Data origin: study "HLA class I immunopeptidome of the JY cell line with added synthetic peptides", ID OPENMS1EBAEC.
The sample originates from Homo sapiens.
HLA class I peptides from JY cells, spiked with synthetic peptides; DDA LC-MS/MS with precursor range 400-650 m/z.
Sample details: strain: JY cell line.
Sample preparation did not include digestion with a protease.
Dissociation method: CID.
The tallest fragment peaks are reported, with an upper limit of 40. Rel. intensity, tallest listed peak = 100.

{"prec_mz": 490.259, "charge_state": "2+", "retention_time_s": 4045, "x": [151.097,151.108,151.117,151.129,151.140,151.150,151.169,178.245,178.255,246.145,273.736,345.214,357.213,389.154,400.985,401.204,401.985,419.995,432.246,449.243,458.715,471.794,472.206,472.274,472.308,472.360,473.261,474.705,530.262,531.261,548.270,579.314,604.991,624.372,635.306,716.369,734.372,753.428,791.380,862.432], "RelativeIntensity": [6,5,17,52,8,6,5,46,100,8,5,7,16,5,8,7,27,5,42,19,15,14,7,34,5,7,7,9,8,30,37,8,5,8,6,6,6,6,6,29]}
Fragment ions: {"y2": 246.145, "y3": 345.214, "y4": 432.246, "y5": 579.314, "b4": 401.204, "b5": 548.270, "b6": 635.306, "b7": 734.372, "b8": 862.432, "b5-H2O": 530.262, "b7-H2O": 716.369}
Interpretation: ALDTFSVQV, probability 99%
Modifications: none
Explained intensity: 25%
Species: Homo sapiens
Precursor neutral mass: 978.503 Da
Order not shown by the fragments: A1-T4